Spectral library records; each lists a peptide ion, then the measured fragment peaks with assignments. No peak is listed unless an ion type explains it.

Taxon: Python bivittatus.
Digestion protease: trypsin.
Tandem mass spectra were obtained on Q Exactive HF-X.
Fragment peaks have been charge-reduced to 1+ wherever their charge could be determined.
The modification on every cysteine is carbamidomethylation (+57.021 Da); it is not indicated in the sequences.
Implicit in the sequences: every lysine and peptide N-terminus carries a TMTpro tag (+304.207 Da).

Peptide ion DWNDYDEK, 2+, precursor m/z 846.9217
159.092|3 imm W;
305.215|26 tag ion;
420.242|67 b1;
451.320|36 y1;
562.354|6 y2-18;
578.327|7 a2;
580.363|49 y2;
606.321|12 b2;
692.371|3 a3;
695.390|20 y3;
703.335|2 b3-17;
720.364|16 b3;
835.391|60 b4;
858.454|38 y4;
970.461|4 a5;
973.481|13 y5;
998.455|13 b5;
1070.495|2 y6-17;
1087.523|12 y6;
1096.453|2 b6-17;
1113.480|46 b6;
1214.532|2 a7;
1242.524|18 b7;
1255.582|3 y7-18;
1273.603|22 y7;
1692.836|100 p
Confidence: 99%